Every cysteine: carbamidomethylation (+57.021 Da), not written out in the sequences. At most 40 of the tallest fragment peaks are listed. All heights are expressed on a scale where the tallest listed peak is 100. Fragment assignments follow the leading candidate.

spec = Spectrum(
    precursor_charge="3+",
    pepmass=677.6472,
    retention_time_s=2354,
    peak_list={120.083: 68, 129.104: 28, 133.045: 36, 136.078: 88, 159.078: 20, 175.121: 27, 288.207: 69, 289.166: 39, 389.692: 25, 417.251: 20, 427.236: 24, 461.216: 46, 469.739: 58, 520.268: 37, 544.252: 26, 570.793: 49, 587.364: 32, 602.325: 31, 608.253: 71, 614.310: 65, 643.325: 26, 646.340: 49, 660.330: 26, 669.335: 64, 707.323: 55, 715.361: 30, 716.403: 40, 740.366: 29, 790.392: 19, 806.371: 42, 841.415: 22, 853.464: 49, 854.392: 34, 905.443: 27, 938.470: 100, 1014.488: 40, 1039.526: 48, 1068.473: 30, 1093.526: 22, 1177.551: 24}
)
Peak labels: 120.083: F immonium; 136.078: Y immonium; 159.078: b(2)+; 175.121: y(1)+; 289.166: y(2)+; 461.216: y(4)+; 544.252: y(5)-CH4SO+; 602.325: b(6)+; 608.253: y(5)+; 643.325: y(6)-CH4SO+; 707.323: y(6)+; 790.392: y(7)-CH4SO+; 854.392: y(7)+; 1014.488: b(10)+; 1177.551: b(11)+
Best candidate: TGESKVPEGEYFVM[+15.9949]GDNR
Match probability: 90%
Molecular formula: C86H131N23O32S
Precursor mass error: +7.2 ppm
Explained intensity: 38%
Residues the ladder does not order: T1-G2, E3-V6, P7-E10, G15-D16
Probably co-isolated: FRGDGICVSTPTGSTAYNK (3+, m/z 677.67): 646.340: b(6)+; 740.366: y(7)+; 806.371: b(7)+; 841.415: y(8)+; 905.443: b(8)+; 938.470: y(9)+; 1093.526: b(10)+

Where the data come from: Recorded for this sample: material: bacterial cells; medium: meat simulation medium; time: exponential growth phase. Enzyme: trypsin. Acquisition details: instrument Q Exactive HF-X, fragmentation HCD.